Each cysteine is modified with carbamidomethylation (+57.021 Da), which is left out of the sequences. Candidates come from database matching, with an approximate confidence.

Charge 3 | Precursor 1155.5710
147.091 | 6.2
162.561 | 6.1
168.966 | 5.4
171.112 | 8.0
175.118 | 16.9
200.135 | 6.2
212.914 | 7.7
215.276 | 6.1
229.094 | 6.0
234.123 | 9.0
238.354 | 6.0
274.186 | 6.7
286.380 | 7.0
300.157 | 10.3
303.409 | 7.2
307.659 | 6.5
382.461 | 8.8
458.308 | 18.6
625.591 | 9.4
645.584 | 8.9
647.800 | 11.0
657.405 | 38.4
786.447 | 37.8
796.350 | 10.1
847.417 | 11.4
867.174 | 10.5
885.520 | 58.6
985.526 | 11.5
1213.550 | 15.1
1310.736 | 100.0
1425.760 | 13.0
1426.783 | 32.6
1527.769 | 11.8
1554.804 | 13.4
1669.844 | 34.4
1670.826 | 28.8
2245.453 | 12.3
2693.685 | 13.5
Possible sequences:
#1 NFVNNDNFFTVAVEALDEDPTNIVEAQALVR - 0.90
Theoretical neutral mass: 3463.6896 Da | Precursor error: +0.5 ppm | Share of listed intensity explained: 61% | Backbone bonds with an ion: 11 of 30 | From protein: Lon protease (lon, Q6MH16) | Location: 100-130 | Species: Bdellovibrio bacteriovorus | Precursor neutral mass: 3463.691 Da | Order not shown by the fragments: N1-T10, V11-L16, P20-I23, A26-Q27, A28-L29
What each peak is:
- 1310.736: y(12)
- 885.520: y(8)
- 657.405: y(6)
- 786.447: y(7)
- 1669.844: y(15)
- 458.308: y(4)
- 175.118: y(1)
- 1213.550: b(10)
- 1554.804: y(14)
- 1425.760: y(13)
- 300.157: int(AVE)
- 234.123: a(2)
- 171.112: int(VA)
- 274.186: y(2)
- 229.094: int(NN)

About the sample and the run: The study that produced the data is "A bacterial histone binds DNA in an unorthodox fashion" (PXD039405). Recorded for this sample: organism: Bdellovibrio bacteriovorus; material: cells; extract: whole cell extract; method: Q Exactive, HCD, 120 min gradient. Proteolysis was carried out with trypsin. The peptide ions were fragmented by HCD.